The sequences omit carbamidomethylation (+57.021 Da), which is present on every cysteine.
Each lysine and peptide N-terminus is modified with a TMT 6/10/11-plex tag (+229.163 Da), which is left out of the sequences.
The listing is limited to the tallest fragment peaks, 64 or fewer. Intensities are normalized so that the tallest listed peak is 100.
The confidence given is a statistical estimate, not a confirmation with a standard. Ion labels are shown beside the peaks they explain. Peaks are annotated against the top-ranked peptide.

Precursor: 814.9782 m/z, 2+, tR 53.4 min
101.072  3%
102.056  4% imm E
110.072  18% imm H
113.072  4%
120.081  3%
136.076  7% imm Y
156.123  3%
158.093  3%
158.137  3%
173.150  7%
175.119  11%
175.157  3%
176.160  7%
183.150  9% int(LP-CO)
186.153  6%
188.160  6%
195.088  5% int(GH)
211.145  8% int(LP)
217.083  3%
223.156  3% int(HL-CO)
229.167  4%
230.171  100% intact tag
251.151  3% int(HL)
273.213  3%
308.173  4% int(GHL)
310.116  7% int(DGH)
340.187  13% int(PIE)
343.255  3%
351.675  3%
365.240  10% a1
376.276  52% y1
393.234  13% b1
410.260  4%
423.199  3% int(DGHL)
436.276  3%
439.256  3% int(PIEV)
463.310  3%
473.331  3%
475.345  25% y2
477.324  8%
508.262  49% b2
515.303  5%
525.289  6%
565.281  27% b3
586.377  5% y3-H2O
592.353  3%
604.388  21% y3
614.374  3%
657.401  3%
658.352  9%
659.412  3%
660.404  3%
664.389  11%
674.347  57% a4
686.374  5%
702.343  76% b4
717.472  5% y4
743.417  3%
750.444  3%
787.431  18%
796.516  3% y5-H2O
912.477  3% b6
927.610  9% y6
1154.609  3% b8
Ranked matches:
1. YDGHLPIEVK | confident, 99%
Molecular formula: C70[13C]8H123N15[15N]2O20
Theoretical neutral mass: 1627.9339 Da
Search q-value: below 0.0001

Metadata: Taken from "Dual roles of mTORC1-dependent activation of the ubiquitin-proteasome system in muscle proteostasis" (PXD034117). Organism(s): Mus musculus. Sample details: material: skeletal muscle. The protease used was trypsin. What were the spectra measured on? Q Exactive HF.